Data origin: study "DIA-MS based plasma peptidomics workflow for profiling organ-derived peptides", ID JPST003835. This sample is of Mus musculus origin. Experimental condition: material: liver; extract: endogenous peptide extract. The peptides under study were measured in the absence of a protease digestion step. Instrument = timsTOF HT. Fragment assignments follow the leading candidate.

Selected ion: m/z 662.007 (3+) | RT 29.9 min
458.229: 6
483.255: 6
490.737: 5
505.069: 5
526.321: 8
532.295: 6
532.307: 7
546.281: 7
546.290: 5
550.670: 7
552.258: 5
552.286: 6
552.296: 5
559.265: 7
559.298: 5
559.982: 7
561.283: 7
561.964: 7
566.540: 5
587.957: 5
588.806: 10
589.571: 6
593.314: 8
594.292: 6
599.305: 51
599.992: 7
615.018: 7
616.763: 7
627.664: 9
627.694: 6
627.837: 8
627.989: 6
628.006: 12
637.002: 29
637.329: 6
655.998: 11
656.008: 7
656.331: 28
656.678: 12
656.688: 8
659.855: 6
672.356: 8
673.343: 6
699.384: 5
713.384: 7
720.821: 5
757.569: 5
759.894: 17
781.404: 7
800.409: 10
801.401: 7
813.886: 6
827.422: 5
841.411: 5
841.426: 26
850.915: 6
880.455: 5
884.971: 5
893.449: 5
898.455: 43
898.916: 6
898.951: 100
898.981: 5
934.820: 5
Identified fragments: 546.281 b8++; 559.265 b4; 655.998 prec-H2O+++; 656.331 prec-NH3+++; 659.855 b10++; 672.356 b5; 713.384 y12++; 759.894 b12++; 800.409 b6; 841.426 b13++; 893.449 y8; 898.455 b14++
Best candidate: TRWDIQKYAREAYNLG
Certainty: secure, 99%
Modified residues: none | Monoisotopic mass: 1982.9963 Da | Residues whose order the peaks leave open: T1-D4, K7-Y8, A9-R10, E11-A12, L15-G16